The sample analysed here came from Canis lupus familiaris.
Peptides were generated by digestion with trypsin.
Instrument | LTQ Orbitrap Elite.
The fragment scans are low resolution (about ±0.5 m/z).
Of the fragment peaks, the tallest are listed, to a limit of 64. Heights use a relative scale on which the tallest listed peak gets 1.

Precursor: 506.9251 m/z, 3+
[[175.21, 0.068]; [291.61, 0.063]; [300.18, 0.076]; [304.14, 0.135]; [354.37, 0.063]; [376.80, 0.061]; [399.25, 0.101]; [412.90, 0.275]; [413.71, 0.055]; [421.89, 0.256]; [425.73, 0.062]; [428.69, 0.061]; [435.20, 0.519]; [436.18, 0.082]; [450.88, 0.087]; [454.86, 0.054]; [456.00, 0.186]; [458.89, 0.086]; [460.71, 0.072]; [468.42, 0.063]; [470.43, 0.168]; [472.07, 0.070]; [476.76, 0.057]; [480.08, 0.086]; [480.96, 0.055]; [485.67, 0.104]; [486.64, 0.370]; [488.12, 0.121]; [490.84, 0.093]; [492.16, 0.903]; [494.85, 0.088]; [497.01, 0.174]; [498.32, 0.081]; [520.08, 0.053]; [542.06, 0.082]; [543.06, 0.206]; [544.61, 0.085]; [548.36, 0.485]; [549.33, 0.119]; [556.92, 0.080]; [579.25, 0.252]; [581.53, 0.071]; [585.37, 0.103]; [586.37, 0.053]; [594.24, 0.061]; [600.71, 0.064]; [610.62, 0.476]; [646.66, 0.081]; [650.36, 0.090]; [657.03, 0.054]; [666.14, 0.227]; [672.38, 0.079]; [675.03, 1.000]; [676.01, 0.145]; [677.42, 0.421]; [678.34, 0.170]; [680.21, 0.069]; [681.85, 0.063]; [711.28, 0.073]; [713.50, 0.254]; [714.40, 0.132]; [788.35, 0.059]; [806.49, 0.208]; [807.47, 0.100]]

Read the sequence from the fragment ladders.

The precursor appears at m/z 506.9251 with charge 3+; its neutral mass is 1517.753 Da.

Beginning at water plus a proton (19.018), read the y ions from the C-terminus:
y1 175.21: +156.19 = R
y2 304.14: +128.93 = E
y3 435.20: +131.06 = M
y4 548.36: +113.16 = L/I
y5 677.42: +129.06 = E
y6 806.49: +129.07 = E
Spacing between the final y ion and MH+: 712.27 = a gap, not read here

The b-ion series, read from the N-terminus, with a start of 1.007 (one proton):
b2 300.18: +299.17 = possibly L/I + W (order not shown)
b4 585.37: +285.19 = possibly E + R, or V + W (order not shown)
b5 713.50: +128.13 = K/Q

Putting the steps together: [299.17][285.19](K/Q)EELMER. This is not a full sequence. Any L could be I.

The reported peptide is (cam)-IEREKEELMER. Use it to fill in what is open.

- (cam)-IE: calculated 299.148, observed 299.17
- RE: calculated 285.144, observed 285.19
Calculated mass 1517.751 Da; observed 1517.753 Da.

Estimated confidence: 0.85
Annotation:
y1	175.21
b2	300.18
y2	304.14
b6-H2O^2	412.90
b6^2	421.89
y3	435.20
y3 M+1	436.18
b7^2	486.64
b8^2	543.06
y4	548.36
y4 M+1	549.33
b4	585.37
b4 M+1	586.37
y9^2	610.62
y10^2	675.03
y5	677.42
y5 M+1	678.34
b5	713.50
b5 M+1	714.40
y6	806.49
y6 M+1	807.47